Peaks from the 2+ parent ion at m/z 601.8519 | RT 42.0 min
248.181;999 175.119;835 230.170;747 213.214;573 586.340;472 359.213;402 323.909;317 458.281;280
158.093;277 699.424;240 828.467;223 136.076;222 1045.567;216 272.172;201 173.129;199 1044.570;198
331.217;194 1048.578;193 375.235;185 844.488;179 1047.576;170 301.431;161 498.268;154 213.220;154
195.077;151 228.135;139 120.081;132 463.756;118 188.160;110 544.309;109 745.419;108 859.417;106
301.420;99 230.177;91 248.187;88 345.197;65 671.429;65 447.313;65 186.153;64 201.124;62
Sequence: [TMT6plex]-EVQLESLR
How sure: 99%
PTMs: a TMT 6/10/11-plex tag on the N-terminus
Elemental formula: C49[13C]4H92N13[15N]O17
Mass error: +1.9 ppm
Bond coverage: 6 of 7
Protein: Centrosomal protein of 85 kDa (Cep85, Q8BMK0)
Position in protein: 530-537
Species: Mus musculus
Precursor neutral mass: 1201.689 Da
Fragment ions: 158.093 y1-NH3 | 175.119 y1 | 230.170 intact tag | 331.217 a1 | 359.213 b1 | 375.235 y3 | 458.281 b2 | 586.340 b3 | 671.429 a4 | 699.424 b4 | 745.419 y6 | 828.467 b5 | 844.488 y7

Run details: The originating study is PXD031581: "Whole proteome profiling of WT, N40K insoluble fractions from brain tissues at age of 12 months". Sample from Mus musculus. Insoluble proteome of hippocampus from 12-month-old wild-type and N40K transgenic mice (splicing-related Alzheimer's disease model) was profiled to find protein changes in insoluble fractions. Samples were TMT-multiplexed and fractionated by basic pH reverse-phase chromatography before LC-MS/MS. Sample details: run type: fraction series; material: hippocampus; time: 12 months of age; extract: RIPA-insoluble fraction (8 M urea, 2% SDS); tmt mix: wild type and N40K transgenic; fraction: 32. Proteolysis was carried out with trypsin. The instrument in this experiment was Q Exactive HF; ions were fragmented by HCD.